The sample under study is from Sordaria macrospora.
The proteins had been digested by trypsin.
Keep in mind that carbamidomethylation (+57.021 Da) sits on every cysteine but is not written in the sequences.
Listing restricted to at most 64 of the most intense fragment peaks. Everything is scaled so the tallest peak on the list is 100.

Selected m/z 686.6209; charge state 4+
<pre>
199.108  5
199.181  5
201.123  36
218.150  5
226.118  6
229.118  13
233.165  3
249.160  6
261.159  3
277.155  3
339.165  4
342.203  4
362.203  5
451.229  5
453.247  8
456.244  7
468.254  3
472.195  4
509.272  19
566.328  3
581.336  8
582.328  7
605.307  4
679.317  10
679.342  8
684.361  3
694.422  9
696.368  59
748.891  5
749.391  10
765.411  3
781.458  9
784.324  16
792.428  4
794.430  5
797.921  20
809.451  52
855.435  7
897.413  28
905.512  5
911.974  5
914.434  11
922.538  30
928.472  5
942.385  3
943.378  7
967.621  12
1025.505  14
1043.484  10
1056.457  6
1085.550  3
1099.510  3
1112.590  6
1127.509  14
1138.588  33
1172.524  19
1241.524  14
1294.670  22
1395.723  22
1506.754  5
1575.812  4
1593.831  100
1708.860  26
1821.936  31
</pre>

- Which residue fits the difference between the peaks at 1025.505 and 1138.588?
  The gap equals 113.083 and corresponds to leucine or isoleucine (L/I), which has a residue mass of 113.084.

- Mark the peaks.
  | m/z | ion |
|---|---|
| 1593.831 | y15 |
| 696.368 | b6 |
| 809.451 | b7 |
| 201.123 | a2 |
| 1138.588 | y10 |
| 1821.936 | y17 |
| 922.538 | b8 |
| 897.413 | y8 |
| 1708.860 | y16 |
| 1395.723 | y13 |
| 1294.670 | y12 |
| 509.272 | y5 |
| 784.324 | y7 |
| 1025.505 | y9 |
| 229.118 | b2 |
| 781.458 | a7 |
| 453.247 | int(PQNL) |
| 679.342 | b6-NH3 |
| 582.328 | b5 |
| 456.244 | int(PTTGV) |
| 226.118 | int(PQ) |
| 794.430 | b15-H2O(2+) |
| 748.891 | y14(2+) |
| 199.108 | int(PT) |
| 218.150 | y2 |
| 905.512 | b8-NH3 |
| 362.203 | y4 |
| 1575.812 | y15-H2O |
| 792.428 | b7-NH3 |
| 342.203 | int(LLD) |
| 468.254 | int(KPQN) |
| 566.328 | int(PQNLL) |

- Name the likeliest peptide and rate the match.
  DIKPQNLLLDPTTGVLKLCDFGSAK (prob. 0.99)

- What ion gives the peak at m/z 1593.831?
  The peak at m/z 1593.831 is y15: the last 15 residues (PTTGVLKLCDFGSAK), charge 1+.

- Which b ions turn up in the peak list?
  b2, b5, b6, b7 and b8.

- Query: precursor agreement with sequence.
  Using the theoretical m/z of 686.6229, one obtains an error of -3.0 ppm.